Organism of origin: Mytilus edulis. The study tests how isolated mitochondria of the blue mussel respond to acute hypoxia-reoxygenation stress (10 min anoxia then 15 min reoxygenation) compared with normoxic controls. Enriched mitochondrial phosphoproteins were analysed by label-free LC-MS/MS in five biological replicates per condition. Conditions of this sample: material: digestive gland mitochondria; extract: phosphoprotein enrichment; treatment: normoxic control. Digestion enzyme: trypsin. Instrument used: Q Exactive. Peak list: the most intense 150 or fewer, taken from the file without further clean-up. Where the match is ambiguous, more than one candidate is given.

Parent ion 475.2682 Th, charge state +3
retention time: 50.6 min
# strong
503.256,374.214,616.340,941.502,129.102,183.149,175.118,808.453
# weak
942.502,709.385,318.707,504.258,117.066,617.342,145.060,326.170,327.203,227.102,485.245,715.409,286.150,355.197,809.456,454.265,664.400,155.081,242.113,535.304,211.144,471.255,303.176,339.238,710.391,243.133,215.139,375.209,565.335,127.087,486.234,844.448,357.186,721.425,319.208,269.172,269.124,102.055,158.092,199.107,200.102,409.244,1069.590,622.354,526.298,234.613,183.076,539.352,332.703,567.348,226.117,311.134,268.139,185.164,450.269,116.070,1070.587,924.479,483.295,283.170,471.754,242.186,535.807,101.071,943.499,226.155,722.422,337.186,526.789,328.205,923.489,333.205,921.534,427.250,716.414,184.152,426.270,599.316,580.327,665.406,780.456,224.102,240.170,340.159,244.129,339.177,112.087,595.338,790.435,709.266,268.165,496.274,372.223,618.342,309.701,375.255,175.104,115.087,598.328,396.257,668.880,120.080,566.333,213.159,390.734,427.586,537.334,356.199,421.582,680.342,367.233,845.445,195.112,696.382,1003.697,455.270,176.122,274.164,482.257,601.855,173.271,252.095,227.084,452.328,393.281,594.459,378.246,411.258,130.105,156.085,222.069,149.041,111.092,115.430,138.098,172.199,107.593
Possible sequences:
- SGPIKPEVLEAQR, probability 0.99
Mods: none | Calculated mass: 1422.7831 Da | Bonds covered: 12 of 12 | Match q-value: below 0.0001 | Protein's organism: Mytilus edulis | Measured neutral mass: 1422.783 Da | Order taken from the database: none
Identified fragments:
- imm(Q), 101.071
- imm(E), 102.055
- imm(R-17), 112.087
- a2, 117.066
- int(GP-28), 127.087
- b2, 145.060
- int(GP), 155.081
- int(GP) M+1, 156.085
- y1-17, 158.092
- y1, 175.118
- y1 M+1, 176.122
- int(PI-28), 183.149
- int(PI-28) M+1, 184.152
- int(VL-28), 185.164
- int(PE-28), 199.107
- int(AQ), 200.102
- int(PI), 211.144
- int(VL), 213.159
- int(LE-28), 215.139
- b3-18, 224.102
- int(KP), 226.155
- int(PE), 227.102
- b3, 242.113
- int(IK), 242.186
- int(LE), 243.133
- int(GPI), 268.165
- y2-17, 286.150
- y2, 303.176
- int(PEV), 326.170
- a4, 327.203
- a4 M+1, 328.205
- b4-18, 337.186
- int(PIK), 339.238
- b4, 355.197
- b4 M+1, 356.199
- y3-17, 357.186
- y3, 374.214
- int(GPIK), 396.257
- y11^3+, 427.250
- y11^3+ M+1, 427.586
- int(KPEV), 454.265
- int(KPEV) M+1, 455.270
- y8^2+, 471.255
- y8^2+ M+1, 471.754
- b5, 483.295
- y4-18, 485.245
- y4-17, 486.234
- y4, 503.256
- y4 M+1, 504.258
- y9-18^2+, 526.298
- y9-17^2+, 526.789
- y9^2+, 535.304
- y9^2+ M+1, 535.807
- int(PIKPE), 565.335
- int(PIKPE) M+1, 566.333
- y5-18, 598.328
- y5-17, 599.316
- y5, 616.340
- y5 M+1, 617.342
- y5 M+2, 618.342
- int(PIKPEV), 664.400
- int(PIKPEV) M+1, 665.406
- y12^2+, 668.880
- b7, 709.385
- b7 M+1, 710.391
- y6, 715.409
- y6 M+1, 716.414
- a8, 780.456
- b8, 808.453
- b8 M+1, 809.456
- y7, 844.448
- y7 M+1, 845.445
- b9, 921.534
- y8-18, 923.489
- y8-17, 924.479
- y8, 941.502
- y8 M+1, 942.502
- y8 M+2, 943.499
- y9, 1069.590
- y9 M+1, 1070.587